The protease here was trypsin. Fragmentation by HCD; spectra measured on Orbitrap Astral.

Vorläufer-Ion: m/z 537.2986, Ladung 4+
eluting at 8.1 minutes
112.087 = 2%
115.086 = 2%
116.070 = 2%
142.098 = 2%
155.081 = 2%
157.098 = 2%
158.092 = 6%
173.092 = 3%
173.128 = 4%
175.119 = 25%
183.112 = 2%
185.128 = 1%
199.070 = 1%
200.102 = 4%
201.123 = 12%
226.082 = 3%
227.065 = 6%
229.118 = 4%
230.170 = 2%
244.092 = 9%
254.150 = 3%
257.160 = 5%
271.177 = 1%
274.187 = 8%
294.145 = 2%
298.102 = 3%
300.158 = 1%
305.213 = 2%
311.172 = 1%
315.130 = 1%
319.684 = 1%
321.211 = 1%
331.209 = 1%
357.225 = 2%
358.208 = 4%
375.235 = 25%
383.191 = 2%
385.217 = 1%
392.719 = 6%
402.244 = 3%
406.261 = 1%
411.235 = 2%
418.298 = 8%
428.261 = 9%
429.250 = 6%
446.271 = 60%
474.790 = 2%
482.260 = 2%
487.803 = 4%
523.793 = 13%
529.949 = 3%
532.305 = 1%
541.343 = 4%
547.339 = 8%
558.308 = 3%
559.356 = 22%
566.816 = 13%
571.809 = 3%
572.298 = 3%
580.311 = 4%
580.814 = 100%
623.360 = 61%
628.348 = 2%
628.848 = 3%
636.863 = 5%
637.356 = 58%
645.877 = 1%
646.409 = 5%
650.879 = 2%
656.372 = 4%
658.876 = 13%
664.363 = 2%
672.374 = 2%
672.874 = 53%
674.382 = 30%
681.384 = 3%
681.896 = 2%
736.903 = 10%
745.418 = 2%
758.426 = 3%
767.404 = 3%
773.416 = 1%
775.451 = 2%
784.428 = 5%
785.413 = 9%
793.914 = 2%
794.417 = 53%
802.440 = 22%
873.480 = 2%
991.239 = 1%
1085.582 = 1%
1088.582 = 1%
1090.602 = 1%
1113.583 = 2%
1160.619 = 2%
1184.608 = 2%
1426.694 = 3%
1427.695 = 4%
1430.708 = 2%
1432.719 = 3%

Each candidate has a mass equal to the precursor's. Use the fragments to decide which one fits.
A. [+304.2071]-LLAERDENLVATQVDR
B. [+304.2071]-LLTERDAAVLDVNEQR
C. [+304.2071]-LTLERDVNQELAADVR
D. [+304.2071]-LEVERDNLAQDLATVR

Chosen: D ([+304.2071]-LEVERDNLAQDLATVR). Matched b and y fragment ions: 2 for A, 2 for B, 5 for C and 19 for D.

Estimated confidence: very high
Annotated peaks: 580.814 (b7++); 446.271 (y4); 637.356 (b8++); 794.417 (b11++); 672.874 (b9++); 674.382 (y6); 175.119 (y1); 375.235 (y3); 802.440 (y7); 559.356 (y5); 523.793 (b6++); 201.123 (TV internal); 736.903 (b10++); 428.261 (y4-H2O); 244.092 (QD internal); 785.413 (y7-NH3); 547.339 (b2); 274.187 (y2); 418.298 (b1); 392.719 (y7-H2O++); 158.092 (y1-NH3); 257.160 (y2-NH3); 784.428 (y7-H2O); 646.409 (b3); 656.372 (y6-H2O); 200.102 (AQ internal); 229.118 (EV internal); 358.208 (y3-NH3); 541.343 (y5-H2O); 173.128 (TV-CO internal); 572.298 (b7-NH3++); 628.848 (b8-NH3++); 173.092 (AT internal); 571.809 (b7-H2O++); 664.363 (b9-NH3++); 1160.619 (b7); 305.213 (whole tag); 775.451 (b4); 628.348 (b8-H2O++); 873.480 (y8); 183.112 (TV-H2O internal); 357.225 (y3-H2O); 112.087 (imm. R-NH3); 155.081 (AT-H2O internal); 385.217 (VER internal); 185.128 (LA internal); 271.177 (y5-H2O++); 315.130 (AQD internal)